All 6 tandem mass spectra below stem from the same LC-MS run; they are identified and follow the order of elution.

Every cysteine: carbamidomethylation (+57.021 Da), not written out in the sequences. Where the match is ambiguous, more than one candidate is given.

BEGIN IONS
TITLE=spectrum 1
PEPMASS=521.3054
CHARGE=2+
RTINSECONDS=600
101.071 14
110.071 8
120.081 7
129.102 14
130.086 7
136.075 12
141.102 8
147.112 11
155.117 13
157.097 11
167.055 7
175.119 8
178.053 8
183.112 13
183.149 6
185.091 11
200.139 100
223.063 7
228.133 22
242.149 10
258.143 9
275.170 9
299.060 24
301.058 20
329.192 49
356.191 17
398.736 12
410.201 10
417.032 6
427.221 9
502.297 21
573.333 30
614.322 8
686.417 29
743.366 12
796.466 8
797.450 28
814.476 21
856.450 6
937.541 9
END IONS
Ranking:
1. NIQLAGGLQK: 0.99
Assigned peaks: 147.112: y1; 275.170: y2; 502.297: y5; 573.333: y6; 686.417: y7; 814.476: y8; 228.133: b2; 356.191: b3; 129.102: y1-H2O; 130.086: y1-NH3; 258.143: y2-NH3; 797.450: y8-NH3; 200.139: a2; 242.149: int IQ; 101.071: Q immonium

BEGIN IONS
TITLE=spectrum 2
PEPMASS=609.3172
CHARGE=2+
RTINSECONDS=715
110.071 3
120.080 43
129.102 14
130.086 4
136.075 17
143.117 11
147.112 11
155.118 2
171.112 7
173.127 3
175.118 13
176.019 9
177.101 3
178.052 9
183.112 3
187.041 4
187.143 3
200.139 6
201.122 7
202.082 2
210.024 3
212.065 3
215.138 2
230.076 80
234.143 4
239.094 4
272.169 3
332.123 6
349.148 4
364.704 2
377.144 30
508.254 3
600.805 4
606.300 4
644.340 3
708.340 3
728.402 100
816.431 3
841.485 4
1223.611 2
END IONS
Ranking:
1. DNFIPTVQQR: 0.90
Assigned peaks: 175.118: y1; 728.402: y6; 364.704: y6++; 841.485: y7; 230.076: b2; 377.144: b3; 212.065: b2-H2O; 202.082: a2; 349.148: a3; 600.805: p-NH3++; 173.127: int TV-CO; 183.112: int TV-H2O; 201.122: int TV; 120.080: F immonium

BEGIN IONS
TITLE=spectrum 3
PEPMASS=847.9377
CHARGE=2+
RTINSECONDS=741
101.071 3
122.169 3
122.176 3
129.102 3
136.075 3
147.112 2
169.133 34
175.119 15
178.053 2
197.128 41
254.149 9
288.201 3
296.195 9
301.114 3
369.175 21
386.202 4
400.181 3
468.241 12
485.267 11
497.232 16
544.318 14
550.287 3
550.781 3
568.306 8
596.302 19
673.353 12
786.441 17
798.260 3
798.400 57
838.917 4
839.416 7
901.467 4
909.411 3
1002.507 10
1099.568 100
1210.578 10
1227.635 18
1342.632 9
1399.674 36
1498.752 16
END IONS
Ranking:
1. VPVGDQPTDIEQQIR: 0.99
Assigned peaks: 175.119: y1; 288.201: y2; 544.318: y4; 673.353: y5; 786.441: y6; 901.467: y7; 1002.507: y8; 1099.568: y9; 550.287: y9++; 1227.635: y10; 1399.674: y12; 1498.752: y13; 798.400: y14++; 197.128: b2; 296.195: b3; 468.241: b5; 596.302: b6; 169.133: a2; 568.306: a6; 839.416: p-NH3++; 254.149: int PVG; 301.114: int GDQ; 369.175: int PVGD; 400.181: int VGDQ; 497.232: int PVGDQ; 101.071: Q immonium

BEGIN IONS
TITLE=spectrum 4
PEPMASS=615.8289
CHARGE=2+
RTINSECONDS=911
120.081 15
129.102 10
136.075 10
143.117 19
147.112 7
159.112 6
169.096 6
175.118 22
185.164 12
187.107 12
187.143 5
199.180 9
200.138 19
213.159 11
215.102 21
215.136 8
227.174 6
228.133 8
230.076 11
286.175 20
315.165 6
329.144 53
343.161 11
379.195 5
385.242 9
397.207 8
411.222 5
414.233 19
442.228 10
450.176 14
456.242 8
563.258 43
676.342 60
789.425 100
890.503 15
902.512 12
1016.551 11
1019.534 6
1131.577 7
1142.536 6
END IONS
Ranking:
1. VDNILILCDR: 0.99
Assigned peaks: 175.118: y1; 450.176: y3; 563.258: y4; 676.342: y5; 789.425: y6; 902.512: y7; 1016.551: y8; 1131.577: y9; 215.102: b2; 329.144: b3; 442.228: b4; 187.107: a2; 414.233: a4; 199.180: int IL-CO; 200.138: int NI-CO; 227.174: int IL; 228.133: int NI; 230.076: int DN; 343.161: int DNI; 456.242: int DNIL

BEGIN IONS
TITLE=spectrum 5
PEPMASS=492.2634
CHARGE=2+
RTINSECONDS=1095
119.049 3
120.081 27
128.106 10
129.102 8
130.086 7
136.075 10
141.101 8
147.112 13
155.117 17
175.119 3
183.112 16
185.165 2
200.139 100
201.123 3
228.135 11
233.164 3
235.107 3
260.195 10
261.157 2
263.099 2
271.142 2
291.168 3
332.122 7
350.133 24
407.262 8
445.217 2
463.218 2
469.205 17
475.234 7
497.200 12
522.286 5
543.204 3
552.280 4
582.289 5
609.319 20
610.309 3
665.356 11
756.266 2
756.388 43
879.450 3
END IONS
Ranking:
1. NIFSDFIK: 0.99
Assigned peaks: 147.112: y1; 260.195: y2; 407.262: y3; 522.286: y4; 609.319: y5; 756.388: y6; 228.135: b2; 129.102: y1-H2O; 130.086: y1-NH3; 200.139: a2; 233.164: int IF-CO; 235.107: int FS; 261.157: int IF; 263.099: int DF; 332.122: int FSD-H2O; 350.133: int FSD; 463.218: int IFSD; 497.200: int FSDF; 120.081: F immonium

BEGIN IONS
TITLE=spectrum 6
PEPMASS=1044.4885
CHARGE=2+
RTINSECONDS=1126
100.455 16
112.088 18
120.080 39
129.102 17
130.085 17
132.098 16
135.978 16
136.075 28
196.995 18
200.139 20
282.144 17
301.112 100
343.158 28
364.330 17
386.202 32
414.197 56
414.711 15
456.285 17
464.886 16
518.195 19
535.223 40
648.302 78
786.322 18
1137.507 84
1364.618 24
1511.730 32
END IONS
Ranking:
1. ADNLYFNIDSSSILNNCK: 0.90
Assigned peaks: 535.223: y4; 648.302: y5; 1137.507: y10; 1364.618: y12; 1511.730: y13; 301.112: b3; 414.197: b4; 129.102: y1-H2O; 130.085: y1-NH3; 518.195: y4-NH3; 386.202: a4; 343.158: int DNL; 120.080: F immonium; 136.075: Y immonium

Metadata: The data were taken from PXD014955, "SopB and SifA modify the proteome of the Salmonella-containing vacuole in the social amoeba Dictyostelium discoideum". Species in the dataset: Dictyostelium discoideum and Salmonella enterica subsp. enterica serovar Typhimurium str. 14028S. Sample conditions: fraction: gel slice 3. The digestion used trypsin. Tandem mass spectra were obtained on Q Exactive by means of HCD fragmentation.